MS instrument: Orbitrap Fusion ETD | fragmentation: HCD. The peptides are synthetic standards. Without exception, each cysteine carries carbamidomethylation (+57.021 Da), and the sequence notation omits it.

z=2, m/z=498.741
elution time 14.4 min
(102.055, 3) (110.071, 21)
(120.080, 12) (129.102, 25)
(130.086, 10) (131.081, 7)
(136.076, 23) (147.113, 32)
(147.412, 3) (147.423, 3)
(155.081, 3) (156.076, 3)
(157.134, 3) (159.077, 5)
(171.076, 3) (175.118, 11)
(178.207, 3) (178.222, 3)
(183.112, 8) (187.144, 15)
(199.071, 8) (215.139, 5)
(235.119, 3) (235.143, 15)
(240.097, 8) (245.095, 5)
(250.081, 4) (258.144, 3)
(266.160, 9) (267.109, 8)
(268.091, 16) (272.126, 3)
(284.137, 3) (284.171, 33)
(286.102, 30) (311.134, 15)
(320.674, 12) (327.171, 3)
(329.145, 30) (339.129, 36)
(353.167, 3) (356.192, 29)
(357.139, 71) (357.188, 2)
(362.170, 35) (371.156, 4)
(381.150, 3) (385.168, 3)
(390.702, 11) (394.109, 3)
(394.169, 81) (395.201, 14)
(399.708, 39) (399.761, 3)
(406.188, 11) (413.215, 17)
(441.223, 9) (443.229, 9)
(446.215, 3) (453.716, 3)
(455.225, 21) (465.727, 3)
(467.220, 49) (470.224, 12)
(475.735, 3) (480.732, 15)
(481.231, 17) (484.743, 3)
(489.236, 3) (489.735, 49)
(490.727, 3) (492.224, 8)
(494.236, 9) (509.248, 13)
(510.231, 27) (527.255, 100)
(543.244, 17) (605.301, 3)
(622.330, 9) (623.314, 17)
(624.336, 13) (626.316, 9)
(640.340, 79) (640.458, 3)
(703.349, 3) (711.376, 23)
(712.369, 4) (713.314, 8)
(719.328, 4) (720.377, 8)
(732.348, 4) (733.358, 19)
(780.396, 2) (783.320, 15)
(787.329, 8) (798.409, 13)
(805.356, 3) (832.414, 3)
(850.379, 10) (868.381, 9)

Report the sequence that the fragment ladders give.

A precursor at m/z 498.741 with charge 2+ means a neutral mass of 995.467 Da.

y ladder, read from the C-terminal end, beginning with water plus a proton (19.018):
y1 147.113: +128.095 = K
y2 284.171: +137.058 = H
y3 413.215: +129.044 = E
y4 527.255: +114.040 = N
y5 640.340: +113.085 = L/I
y6 711.376: +71.036 = A
y7 798.409: +87.033 = S
Last y ion to whole peptide (MH+): 198.07 = a stretch of undetermined residues

b series, read from the N-terminus, beginning at a proton (1.007):
b(n) 199.071: +198.064 = a stretch of undetermined residues
b(n) 286.102: +87.031 = S
b(n) 357.139: +71.037 = A
b(n) 470.224: +113.085 = L/I
b(n) 713.314: +243.090 = maybe D + Q, or E + N, or G + W; order not shown
MH+ less water exceeds the last b ion by 265.15, corresponding to maybe H + K; order not shown

Sequence with mass gaps: [gap 198.064]SALNEHK. Leu and Ile weigh the same, so both are written L.

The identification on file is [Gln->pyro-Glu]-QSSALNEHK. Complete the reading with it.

198.064 = [Gln->pyro-Glu]-QS (calculated 198.064)
The whole peptide comes to 995.467 Da, against 995.467 measured.

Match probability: 0.99
Assignments:
  102.055 immonium E
  110.071 immonium H
  129.102 y1-H2O
  130.086 y1-NH3
  131.081 internal SA-CO
  147.113 y1
  159.077 internal SA
  171.076 a2
  199.071 b2
  266.160 y2-H2O
  267.109 internal EH
  268.091 b3-H2O
  284.171 y2
  286.102 b3
  320.674 y5²⁺
  329.145 a4
  339.129 b4-H2O
  356.192 y6²⁺
  357.139 b4
  381.150 internal NEH
  390.702 y7-H2O²⁺
  395.201 y3-H2O
  399.708 y7²⁺
  413.215 y3
  443.229 y8²⁺
  470.224 b5
  489.735 precursor-H2O²⁺
  494.236 internal LNEH
  509.248 y4-H2O
  510.231 y4-NH3
  527.255 y4
  622.330 y5-H2O
  623.314 y5-NH3
  640.340 y5
  711.376 y6
  712.369 y6 isotope
  713.314 b7
  780.396 y7-H2O
  798.409 y7